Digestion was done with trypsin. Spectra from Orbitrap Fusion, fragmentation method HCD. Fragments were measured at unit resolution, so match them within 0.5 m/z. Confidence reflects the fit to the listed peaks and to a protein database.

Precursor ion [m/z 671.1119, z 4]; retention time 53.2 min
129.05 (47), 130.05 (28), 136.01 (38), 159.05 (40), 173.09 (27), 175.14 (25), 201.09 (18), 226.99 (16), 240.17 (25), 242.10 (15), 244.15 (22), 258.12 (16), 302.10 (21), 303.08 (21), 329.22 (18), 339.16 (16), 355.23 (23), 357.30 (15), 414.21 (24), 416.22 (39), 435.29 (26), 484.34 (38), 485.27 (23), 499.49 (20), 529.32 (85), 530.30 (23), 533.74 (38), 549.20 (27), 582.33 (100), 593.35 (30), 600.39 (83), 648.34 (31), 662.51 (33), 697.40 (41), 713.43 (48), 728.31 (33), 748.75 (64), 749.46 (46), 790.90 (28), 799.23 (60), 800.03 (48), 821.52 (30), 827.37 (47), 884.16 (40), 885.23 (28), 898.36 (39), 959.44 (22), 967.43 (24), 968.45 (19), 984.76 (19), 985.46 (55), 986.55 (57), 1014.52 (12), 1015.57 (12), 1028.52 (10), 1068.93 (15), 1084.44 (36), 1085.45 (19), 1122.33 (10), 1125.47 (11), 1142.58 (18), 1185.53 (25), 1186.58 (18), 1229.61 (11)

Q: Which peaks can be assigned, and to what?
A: y5-H2O 582.33, y4 529.32, y5 600.39, y13(2+) 748.75, y14(2+) 799.23, b11 985.46, y6 713.43, b9 827.37, b15-H2O(2+) 697.40, y3 416.22, b10 898.36, b12 1084.44, b8 728.31, b13(2+) 593.35, b2 173.09, b13 1185.53, y1 175.14, b9(2+) 414.21, b11-H2O 967.43, y4 M+1 530.30, b3 302.10, b12 M+1 1085.45, b13 M+1 1186.58, y10 1142.58, b7(2+) 329.22, y6(2+) 357.30, y9 1014.52

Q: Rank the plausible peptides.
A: DGEAGRAAVASVTPEKQATELALLQR (99%)

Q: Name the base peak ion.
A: m/z 582.33 represents y5-H2O, namely the last 5 residues (ALLQR), charge 1+ after loss of water.

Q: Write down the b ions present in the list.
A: b2, b3, b7, b8, b9, b10, b11, b12 and b13.

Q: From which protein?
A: Rho guanine nucleotide exchange factor 2 (Arhgef2, Q60875), residues 783 to 808.

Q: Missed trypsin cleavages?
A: Yes, 2; the enzyme did not cut after R6 and K16.